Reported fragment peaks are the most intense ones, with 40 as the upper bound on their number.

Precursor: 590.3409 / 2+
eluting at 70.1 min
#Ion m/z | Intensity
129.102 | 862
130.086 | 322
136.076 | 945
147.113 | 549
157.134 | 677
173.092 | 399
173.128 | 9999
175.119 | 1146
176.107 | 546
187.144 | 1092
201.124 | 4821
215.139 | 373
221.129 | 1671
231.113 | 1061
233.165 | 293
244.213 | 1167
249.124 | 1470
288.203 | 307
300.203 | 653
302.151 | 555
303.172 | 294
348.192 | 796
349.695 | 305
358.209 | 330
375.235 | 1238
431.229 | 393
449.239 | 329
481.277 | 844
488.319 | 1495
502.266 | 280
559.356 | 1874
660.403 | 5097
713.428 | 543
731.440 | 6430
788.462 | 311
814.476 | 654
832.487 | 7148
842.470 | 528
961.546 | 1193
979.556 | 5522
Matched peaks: 173.092 [TA internal], 173.128 [a2], 175.119 [y1], 201.124 [b2], 221.129 [FT-CO internal], 231.113 [FT-H2O internal], 249.124 [FT internal], 288.203 [y2], 348.192 [b3], 358.209 [y3-NH3], 375.235 [y3], 431.229 [b4-H2O], 449.239 [b4], 481.277 [y9-H2O 2+], 488.319 [y4], 502.266 [b5-H2O], 559.356 [y5], 660.403 [y6], 713.428 [y7-H2O], 731.440 [y7], 814.476 [y8-H2O], 832.487 [y8], 961.546 [y9-H2O], 979.556 [y9]
Potential peptides:
* SLFTATAISLR: 99%
PTMs: none | Chemical formula: C53H90N14O16 | Calculated monoisotopic mass: 1178.6659 Da | Intensity explained: 85% | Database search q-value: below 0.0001 | Neutral mass: 1178.667 Da

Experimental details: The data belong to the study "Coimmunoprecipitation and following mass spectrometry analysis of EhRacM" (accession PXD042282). Sample source (organism): Entamoeba histolytica HM-1:IMSS. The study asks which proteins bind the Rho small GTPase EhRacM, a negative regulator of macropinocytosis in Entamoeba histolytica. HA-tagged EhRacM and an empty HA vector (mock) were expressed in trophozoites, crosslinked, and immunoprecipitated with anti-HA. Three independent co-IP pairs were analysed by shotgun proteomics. The sample: strain: HM-1:IMSS; material: trophozoites; genotype: HA-EhRacM overexpression; treatment: DSP crosslinking; medium: BIS medium; extract: anti-HA co-immunoprecipitation eluate. The proteins were cleaved with trypsin. Note that the instrument was Orbitrap Fusion Lumos.